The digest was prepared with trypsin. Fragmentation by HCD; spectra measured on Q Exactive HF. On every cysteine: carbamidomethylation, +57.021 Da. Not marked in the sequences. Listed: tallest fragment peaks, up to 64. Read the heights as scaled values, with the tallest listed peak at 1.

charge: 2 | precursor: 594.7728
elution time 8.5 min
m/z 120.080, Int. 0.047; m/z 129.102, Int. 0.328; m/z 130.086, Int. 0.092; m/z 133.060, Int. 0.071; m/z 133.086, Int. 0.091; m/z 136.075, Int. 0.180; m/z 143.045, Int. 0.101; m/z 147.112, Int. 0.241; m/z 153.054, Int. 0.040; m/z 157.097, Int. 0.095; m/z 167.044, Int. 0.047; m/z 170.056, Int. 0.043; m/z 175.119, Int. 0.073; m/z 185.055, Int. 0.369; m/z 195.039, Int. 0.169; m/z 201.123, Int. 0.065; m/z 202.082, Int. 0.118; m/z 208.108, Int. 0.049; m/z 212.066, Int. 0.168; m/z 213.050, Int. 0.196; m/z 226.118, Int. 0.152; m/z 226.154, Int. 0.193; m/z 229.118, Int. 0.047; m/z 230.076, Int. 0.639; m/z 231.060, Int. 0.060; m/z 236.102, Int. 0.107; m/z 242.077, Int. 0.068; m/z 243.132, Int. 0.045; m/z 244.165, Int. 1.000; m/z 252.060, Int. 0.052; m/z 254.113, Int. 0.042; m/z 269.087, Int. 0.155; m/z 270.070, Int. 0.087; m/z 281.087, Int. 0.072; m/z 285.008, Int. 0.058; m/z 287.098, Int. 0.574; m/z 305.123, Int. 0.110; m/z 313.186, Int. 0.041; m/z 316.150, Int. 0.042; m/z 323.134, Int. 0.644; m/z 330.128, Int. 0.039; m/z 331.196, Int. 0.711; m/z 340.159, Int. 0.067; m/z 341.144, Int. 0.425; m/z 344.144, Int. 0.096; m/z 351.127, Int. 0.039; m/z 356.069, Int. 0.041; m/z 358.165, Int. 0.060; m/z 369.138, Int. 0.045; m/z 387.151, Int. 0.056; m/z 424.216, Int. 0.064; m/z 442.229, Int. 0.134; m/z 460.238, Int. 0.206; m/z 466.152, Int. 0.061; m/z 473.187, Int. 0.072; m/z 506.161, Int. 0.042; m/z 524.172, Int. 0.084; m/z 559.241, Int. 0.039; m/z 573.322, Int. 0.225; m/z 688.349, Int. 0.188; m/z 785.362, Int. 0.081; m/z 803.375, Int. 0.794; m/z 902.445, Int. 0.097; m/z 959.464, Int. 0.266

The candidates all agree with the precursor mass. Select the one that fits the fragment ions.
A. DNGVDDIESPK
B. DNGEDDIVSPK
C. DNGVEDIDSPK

(A)
Compare the matched b and y ions: 11 for A, 7 for B and 8 for C.

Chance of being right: 0.99
Explained peaks: 147.112: y1, 244.165: y2, 331.196: y3, 460.238: y4, 573.322: y5, 688.349: y6, 803.375: y7, 902.445: y8, 959.464: y9, 230.076: b2, 287.098: b3, 129.102: y1-H2O, 130.086: y1-NH3, 226.154: y2-H2O, 313.186: y3-H2O, 442.229: y4-H2O, 785.362: y7-H2O, 212.066: b2-H2O, 213.050: b2-NH3, 269.087: b3-H2O, 270.070: b3-NH3, 369.138: b4-NH3, 202.082: a2, 157.097: int(GV), 201.123: int(DI-CO), 229.118: int(DI), 231.060: int(DD), 243.132: int(IE), 330.128: int(VDD), 344.144: int(DDI), 387.151: int(GVDD), 473.187: int(DDIE)